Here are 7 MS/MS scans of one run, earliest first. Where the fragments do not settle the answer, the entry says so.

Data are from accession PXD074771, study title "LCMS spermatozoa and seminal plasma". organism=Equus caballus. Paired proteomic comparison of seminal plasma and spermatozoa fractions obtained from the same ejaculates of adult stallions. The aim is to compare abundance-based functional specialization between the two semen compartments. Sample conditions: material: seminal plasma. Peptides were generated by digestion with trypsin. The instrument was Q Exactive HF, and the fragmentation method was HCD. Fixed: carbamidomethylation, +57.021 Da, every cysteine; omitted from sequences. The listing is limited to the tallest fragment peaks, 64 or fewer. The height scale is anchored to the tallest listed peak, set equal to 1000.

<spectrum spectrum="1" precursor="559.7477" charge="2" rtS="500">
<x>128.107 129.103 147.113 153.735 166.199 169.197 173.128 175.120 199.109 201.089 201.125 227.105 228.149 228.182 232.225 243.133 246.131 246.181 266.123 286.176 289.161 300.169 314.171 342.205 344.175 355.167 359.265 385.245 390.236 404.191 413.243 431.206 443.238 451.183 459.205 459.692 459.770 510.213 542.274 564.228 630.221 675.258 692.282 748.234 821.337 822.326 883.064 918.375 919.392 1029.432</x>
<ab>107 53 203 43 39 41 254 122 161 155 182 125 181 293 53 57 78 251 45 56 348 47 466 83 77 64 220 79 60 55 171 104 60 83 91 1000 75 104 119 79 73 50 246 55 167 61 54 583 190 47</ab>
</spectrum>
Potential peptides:
#1 VTPEQCN(deam)NR | strong
#2 VTPEQCNN(deam)R | very weak
These differ only in where the modification sits.
Cleavages seen: 8 of 8; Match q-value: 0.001; Protein match: Trefoil factor 3 (TFF3, F7DVQ8); Protein's organism: Equus caballus; Observed mass: 1117.481 Da
Marked peaks, assuming the first: 173.128 = a2, 175.120 = y1, 199.109 = TP internal, 201.125 = b2, 227.105 = PE internal, 289.161 = y2, 404.191 = y3, 451.183 = y7-NH3++, 459.692 = y7++, 510.213 = y8++, 564.228 = y4, 630.221 = PEQCN(deam) internal, 675.258 = y5-NH3, 692.282 = y5, 821.337 = y6, 918.375 = y7

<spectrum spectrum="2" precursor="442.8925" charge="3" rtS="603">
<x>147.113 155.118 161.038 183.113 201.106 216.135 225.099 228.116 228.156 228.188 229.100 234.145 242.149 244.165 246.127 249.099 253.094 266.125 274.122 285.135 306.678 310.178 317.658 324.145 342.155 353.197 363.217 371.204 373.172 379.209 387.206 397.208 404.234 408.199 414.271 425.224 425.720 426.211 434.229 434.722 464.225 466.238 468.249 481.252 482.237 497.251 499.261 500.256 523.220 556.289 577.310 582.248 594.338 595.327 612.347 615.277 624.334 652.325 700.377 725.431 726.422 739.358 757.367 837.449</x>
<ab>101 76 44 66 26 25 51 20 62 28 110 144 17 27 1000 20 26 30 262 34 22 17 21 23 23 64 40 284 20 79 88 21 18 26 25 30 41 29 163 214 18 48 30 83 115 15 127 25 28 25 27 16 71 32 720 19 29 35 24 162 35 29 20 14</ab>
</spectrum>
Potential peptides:
#1 VDHHQQIASYK with an M+1 precursor | strong
Cleavages seen: 7 of 10; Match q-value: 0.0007; Observed mass: 1325.656 Da (M+1 peak)
Marked peaks: 147.113 = y1, 310.178 = y2, 373.172 = b6++, 397.208 = y3, 468.249 = y4, 556.289 = y9++, 837.449 = y7

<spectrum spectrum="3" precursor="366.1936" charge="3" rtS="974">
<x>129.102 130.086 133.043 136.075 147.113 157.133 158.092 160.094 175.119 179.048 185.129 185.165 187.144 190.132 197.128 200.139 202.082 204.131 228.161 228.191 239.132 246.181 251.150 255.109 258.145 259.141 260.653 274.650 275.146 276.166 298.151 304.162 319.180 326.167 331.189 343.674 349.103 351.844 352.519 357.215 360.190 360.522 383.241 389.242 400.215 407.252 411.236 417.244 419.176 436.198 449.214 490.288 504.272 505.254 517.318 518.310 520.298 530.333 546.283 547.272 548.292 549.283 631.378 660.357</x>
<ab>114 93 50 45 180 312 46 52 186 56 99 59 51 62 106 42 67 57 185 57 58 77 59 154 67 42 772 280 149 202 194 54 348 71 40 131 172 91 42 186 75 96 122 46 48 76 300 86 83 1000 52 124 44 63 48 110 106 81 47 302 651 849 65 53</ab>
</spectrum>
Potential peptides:
#1 (+26)-DRLHLCTR | strong
Cleavages seen: 7 of 7; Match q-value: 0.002; Protein match: Kazal-like domain-containing protein (A0A3Q2LLY5); Protein's organism: Equus caballus; Observed mass: 1095.559 Da
Marked peaks: 133.043 = Imm-C(cam), 158.092 = y1-NH3, 175.119 = y1, 251.150 = LH internal, 259.141 = y2-NH3, 274.650 = b4++, 275.146 = y4++, 276.166 = y2, 298.151 = b2, 319.180 = y7+++, 331.189 = b5++, 343.674 = y5++, 360.190 = p-H2O+++, 360.522 = p-NH3+++, 383.241 = a3, 400.215 = y6++, 407.252 = RLH internal, 411.236 = b3, 419.176 = y3-NH3, 436.198 = y3, 520.298 = a4, 548.292 = b4, 549.283 = y4

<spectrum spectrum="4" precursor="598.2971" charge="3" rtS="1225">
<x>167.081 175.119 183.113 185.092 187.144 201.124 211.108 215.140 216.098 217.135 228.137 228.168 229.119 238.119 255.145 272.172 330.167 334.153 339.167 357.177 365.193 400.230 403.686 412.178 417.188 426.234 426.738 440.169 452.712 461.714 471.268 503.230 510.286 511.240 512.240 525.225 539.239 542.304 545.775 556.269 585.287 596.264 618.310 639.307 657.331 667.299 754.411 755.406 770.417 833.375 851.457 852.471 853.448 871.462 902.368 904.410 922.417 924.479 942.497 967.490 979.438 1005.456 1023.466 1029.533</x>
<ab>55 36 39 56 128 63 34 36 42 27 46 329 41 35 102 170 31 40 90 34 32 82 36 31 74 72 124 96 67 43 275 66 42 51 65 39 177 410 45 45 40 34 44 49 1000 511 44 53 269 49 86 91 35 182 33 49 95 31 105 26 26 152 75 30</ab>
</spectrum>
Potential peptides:
#1 AACHVQPSATLDAAQPR | very strong
Cleavages seen: 13 of 16; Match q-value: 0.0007; Protein match: Superoxide dismutase [Cu-Zn] (SOD3, A0A9L0SUY6); Protein's organism: Equus caballus; Observed mass: 1791.869 Da; Cleavage: one end was not made by the enzyme
Marked peaks: 167.081 = PS-H2O internal, 175.119 = y1, 185.092 = PS internal, 187.144 = TL-CO internal, 201.124 = LD-CO internal, 215.140 = TL internal, 229.119 = LD internal, 255.145 = y2-NH3, 272.172 = y2, 330.167 = TLD internal, 334.153 = b6++, 357.177 = PSAT internal, 365.193 = HVQ internal, 400.230 = y3, 412.178 = a4, 417.188 = b8-H2O++, 440.169 = b4, 452.712 = b9-H2O++, 461.714 = b9++, 471.268 = y4, 503.230 = b10-H2O++, 512.240 = b10++, 525.225 = CHVQ internal, 539.239 = b5, 542.304 = y5, 585.287 = PSATLD internal, 639.307 = a6, 657.331 = y6, 667.299 = b6, 770.417 = y7, 833.375 = b8-H2O, 853.448 = y8-H2O, 871.462 = y8, 904.410 = b9-H2O, 922.417 = b9, 942.497 = y9, 1005.456 = b10-H2O, 1023.466 = b10, 1029.533 = y10

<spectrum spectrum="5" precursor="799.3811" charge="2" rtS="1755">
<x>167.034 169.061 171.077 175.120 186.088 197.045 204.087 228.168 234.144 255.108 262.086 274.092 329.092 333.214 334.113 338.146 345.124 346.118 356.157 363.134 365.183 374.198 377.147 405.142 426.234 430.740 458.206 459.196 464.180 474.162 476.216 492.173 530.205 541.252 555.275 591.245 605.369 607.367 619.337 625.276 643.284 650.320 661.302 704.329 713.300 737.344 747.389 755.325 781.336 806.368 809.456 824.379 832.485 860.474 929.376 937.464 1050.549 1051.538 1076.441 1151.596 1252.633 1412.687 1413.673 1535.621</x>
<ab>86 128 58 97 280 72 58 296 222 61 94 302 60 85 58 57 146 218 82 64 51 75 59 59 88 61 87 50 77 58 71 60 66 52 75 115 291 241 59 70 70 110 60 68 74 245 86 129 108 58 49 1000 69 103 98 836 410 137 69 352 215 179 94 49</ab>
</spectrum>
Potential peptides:
#1 GQCTTLISSN(-nh3)GYVSK | moderate
Observed mass: 1596.748 Da
Marked peaks: 169.061 = b2-NH3, 186.088 = b2, 234.144 = y2, 262.086 = CT internal, 329.092 = b3-NH3, 333.214 = y3, 345.124 = CTT-H2O internal, 346.118 = b3, 363.134 = CTT internal, 405.142 = SN(-nh3)GY internal, 476.216 = CTTL internal, 530.205 = b5-H2O, 643.284 = b6-H2O, 650.320 = y6, 661.302 = b6, 737.344 = y7, 806.368 = y8-H2O, 824.379 = y8, 937.464 = y9, 1050.549 = y10, 1151.596 = y11, 1252.633 = y12, 1412.687 = y13

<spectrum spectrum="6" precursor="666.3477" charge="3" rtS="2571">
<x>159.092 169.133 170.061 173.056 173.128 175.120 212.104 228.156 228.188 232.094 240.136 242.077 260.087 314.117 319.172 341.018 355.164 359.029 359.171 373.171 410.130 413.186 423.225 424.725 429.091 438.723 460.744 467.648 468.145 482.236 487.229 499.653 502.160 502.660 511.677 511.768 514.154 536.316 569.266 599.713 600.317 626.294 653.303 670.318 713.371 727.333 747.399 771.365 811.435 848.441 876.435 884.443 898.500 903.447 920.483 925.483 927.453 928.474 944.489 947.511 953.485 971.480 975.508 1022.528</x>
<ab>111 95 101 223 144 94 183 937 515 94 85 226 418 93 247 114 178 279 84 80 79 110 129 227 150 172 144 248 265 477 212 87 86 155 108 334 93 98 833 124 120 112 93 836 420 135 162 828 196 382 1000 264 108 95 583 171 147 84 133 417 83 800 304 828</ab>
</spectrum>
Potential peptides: no reliable match
Observed mass: 1996.021 Da

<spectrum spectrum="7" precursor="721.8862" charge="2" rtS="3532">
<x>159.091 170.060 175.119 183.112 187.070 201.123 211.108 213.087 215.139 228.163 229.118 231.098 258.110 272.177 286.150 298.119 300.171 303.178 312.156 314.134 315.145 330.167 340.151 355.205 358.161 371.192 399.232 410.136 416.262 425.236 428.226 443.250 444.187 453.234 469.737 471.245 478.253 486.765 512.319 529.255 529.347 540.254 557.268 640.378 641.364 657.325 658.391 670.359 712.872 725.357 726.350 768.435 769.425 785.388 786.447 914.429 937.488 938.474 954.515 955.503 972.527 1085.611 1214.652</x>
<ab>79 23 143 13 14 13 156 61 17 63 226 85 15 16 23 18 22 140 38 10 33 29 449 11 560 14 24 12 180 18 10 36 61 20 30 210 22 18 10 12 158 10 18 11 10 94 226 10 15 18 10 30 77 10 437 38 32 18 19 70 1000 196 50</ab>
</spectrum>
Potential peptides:
#1 (fo)-VTEIWQELLQR | strong
Cleavages seen: 9 of 10; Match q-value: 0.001; Protein match: Superoxide dismutase [Cu-Zn] (SOD3, A0A9L0SUY6); Protein's organism: Equus caballus; Observed mass: 1441.758 Da
Marked peaks: 159.091 = Imm-W, 175.119 = y1, 201.123 = a2, 211.108 = b2-H2O, 213.087 = TE-H2O internal, 229.118 = b2, 231.098 = TE internal, 258.110 = QE internal, 272.177 = IW-CO internal, 286.150 = y2-NH3, 300.171 = IW internal, 303.178 = y2, 315.145 = WQ internal, 330.167 = a3, 340.151 = b3-H2O, 358.161 = b3, 371.192 = QEL internal, 399.232 = y3-NH3, 416.262 = y3, 428.226 = IWQ internal, 443.250 = a4, 444.187 = WQE internal, 453.234 = b4-H2O, 471.245 = b4, 478.253 = y7-NH3++, 486.765 = y7++, 512.319 = y4-NH3, 529.347 = y4, 557.268 = EIWQ internal, 640.378 = y5-H2O, 641.364 = y5-NH3, 657.325 = b5, 658.391 = y5, 768.435 = y6-H2O, 769.425 = y6-NH3, 785.388 = b6, 786.447 = y6, 914.429 = b7, 954.515 = y7-H2O, 955.503 = y7-NH3, 972.527 = y7, 1085.611 = y8, 1214.652 = y9